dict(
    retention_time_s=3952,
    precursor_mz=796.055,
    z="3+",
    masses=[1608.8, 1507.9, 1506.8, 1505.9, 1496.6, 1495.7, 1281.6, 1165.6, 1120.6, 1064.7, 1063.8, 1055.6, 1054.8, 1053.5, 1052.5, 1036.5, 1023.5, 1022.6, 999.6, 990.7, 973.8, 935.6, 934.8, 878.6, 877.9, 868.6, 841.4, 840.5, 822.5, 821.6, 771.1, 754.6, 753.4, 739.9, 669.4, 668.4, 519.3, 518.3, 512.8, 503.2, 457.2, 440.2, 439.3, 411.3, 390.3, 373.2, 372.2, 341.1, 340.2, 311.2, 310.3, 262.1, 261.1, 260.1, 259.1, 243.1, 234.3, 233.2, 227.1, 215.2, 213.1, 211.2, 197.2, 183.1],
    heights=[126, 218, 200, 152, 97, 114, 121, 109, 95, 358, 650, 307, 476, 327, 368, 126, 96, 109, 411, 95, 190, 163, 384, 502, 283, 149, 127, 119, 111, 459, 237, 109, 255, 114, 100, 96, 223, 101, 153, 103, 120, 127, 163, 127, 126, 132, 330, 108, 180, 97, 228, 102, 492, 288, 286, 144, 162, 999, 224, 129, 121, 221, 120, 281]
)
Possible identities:
1) FLEELLTTQC[Carbamidomethyl]DRFSQEEIK 99%
Formula: C104H164N26O36S
Calculated mass: 2385.1522 Da
Intensity explained: 38%
Cleavages seen: 10 of 18
Protein match: Myosin regulatory light chain 11 (MYL11, Q96A32)
Position in protein: 119-137
Precursor neutral mass: 2385.143 Da
Order not fixed by the main ion series: F1-L2, T8-D11, F13-Q15, I18-K19
Identified fragments:
* 233.2 = a2+
* 243.1 = b2-H2O+ or y2-NH3+
* 260.1 = y2+
* 261.1 = b2+
* 372.2 = b3-H2O+ or y3-NH3+
* 390.3 = b3+
* 518.3 = y4+
* 519.3 = b4+
* 771.1 = y12++
* 821.6 = y13++
* 877.9 = y14++
* 934.8 = y15++
* 1036.5 = y8+
* 1063.8 = y17++
* 1506.8 = b12+
* 1507.9 = b12+ iso1

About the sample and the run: The sample was taken from Homo sapiens. Sample details: material: skeletal muscle biopsy; clinical group: healthy (no neuromuscular disorder); extract: whole tissue protein lysate, tryptic digest. Protease used: trypsin. The spectra come from Orbitrap Fusion Lumos, and fragmentation was by HCD. Expect fragment mass errors of up to 0.5 m/z.